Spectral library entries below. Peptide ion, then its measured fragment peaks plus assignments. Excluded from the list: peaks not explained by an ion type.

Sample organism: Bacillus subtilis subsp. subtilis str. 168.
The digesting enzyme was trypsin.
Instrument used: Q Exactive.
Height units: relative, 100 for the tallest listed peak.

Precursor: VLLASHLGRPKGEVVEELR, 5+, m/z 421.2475
102.056 13 imm(E),
110.072 17 imm(H),
157.134 13 int(LA-28),
158.093 14 y1-17,
175.119 50 y1,
185.129 9 int(LA),
185.165 100 a2,
199.181 20 int(LL-28),
200.122 4 y3-18^2+,
213.160 32 b2,
225.099 14 int(SH),
227.176 6 int(LL),
251.151 5 int(HL),
271.177 14 y2-17,
288.203 66 y2,
296.136 9 int(ASH),
399.237 4 y3-18,
409.220 10 int(LASH),
417.246 49 y3,
528.278 31 y4-18,
546.290 94 y4,
645.356 9 y5,
679.900 16 b13^2+,
684.884 5 y12^2+,
729.438 5 b14^2+,
1481.839 10 y13,
1618.901 14 y14,
1776.982 21 y16
Posterior probability: 99%

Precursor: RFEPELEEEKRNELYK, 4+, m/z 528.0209
102.055 53 imm(E),
129.103 34 y1-18,
130.086 24 y1-17,
136.076 20 imm(Y),
147.077 10 y2-17^2+,
147.113 41 y1,
304.177 25 b2,
310.176 20 y2,
405.226 16 a3,
415.208 10 b3-18,
433.220 100 b3,
530.274 15 b4,
631.324 9 a5,
659.318 73 b5,
660.835 8 y10-17^2+,
772.398 13 b6,
950.541 11 y7,
1079.588 12 y8,
1208.632 27 y9,
1319.659 10 y10-18,
1337.673 56 y10,
1450.755 60 y11,
1561.791 17 y12-18,
1579.790 9 y12
Posterior probability: 99%